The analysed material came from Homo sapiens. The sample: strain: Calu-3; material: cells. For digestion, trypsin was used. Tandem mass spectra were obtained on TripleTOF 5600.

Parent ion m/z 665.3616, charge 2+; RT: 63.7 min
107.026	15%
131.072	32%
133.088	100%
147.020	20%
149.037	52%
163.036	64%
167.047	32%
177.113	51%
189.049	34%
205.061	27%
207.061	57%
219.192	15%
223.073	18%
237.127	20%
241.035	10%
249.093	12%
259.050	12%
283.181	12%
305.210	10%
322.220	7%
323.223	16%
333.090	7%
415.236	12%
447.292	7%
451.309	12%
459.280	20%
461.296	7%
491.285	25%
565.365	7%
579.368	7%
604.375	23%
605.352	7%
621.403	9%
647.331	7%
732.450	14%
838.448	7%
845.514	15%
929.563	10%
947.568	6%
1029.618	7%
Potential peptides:
1) (itraq8)-WLQLTM(ox)FA	0.90
Formula: C56[13C]7H96N13[15N]O15S | Backbone bonds with an ion: 4 of 7 | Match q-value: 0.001 | Protein match: Calpain-1 catalytic subunit (CAPN1, P07384) | Position in protein: 707-714 | Species: Homo sapiens | Measured neutral mass: 1328.709 Da
Assigned peaks: 491.285 b1, 604.375 b2, 237.127 y2, 845.514 b4, 305.210 tag ion